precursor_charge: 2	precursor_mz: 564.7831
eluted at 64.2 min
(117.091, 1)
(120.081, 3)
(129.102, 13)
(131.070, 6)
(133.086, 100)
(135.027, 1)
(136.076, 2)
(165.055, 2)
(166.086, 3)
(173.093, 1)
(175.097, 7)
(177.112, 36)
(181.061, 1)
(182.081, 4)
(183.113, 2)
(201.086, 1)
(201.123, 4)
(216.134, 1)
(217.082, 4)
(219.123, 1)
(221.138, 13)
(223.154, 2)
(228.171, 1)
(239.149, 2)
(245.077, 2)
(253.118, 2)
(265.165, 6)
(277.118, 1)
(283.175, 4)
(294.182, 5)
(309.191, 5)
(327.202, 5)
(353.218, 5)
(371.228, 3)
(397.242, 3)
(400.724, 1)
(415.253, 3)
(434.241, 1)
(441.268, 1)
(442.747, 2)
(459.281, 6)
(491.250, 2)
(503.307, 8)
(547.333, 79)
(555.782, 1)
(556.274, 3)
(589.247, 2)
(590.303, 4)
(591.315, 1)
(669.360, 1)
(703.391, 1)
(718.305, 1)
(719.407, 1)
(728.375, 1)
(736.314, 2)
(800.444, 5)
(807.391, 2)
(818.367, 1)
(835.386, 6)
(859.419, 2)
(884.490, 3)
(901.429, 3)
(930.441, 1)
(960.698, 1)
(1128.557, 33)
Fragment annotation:
ion	m/z
precursor	1128.557
b7	835.386
y2	294.182
a2	217.082
imm F	120.081
y1	166.086
precursor-NH3²⁺	556.274
y7	884.490
b2	245.077
b6	736.314
a7	807.391
b5	589.247
y7²⁺	442.747
b6-H2O	718.305
y5	669.360
precursor-H2O²⁺	555.782
Call: DESKEFVKF
Estimated probability: 0.90
Modified residues: none
Theoretical neutral mass: 1127.5499 Da
Precursor error: +1.6 ppm
Matched intensity: 16%
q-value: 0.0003
Protein match: Pericentriolar material 1 protein (PCM1, Q15154)
Taxon: Homo sapiens

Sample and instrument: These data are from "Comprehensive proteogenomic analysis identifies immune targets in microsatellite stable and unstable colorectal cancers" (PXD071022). The material is from Homo sapiens. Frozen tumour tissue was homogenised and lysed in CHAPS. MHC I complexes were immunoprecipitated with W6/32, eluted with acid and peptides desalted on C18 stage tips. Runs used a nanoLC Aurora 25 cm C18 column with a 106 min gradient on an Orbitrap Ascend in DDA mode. Sample conditions: material: primary tumor tissue (large intestine); clinical group: colorectal adenocarcinoma; extract: HLA class I peptides (W6/32 immunoprecipitation). Note that the peptides were measured with no protease digestion. The mass spectrometer used for acquisition was Orbitrap Ascend.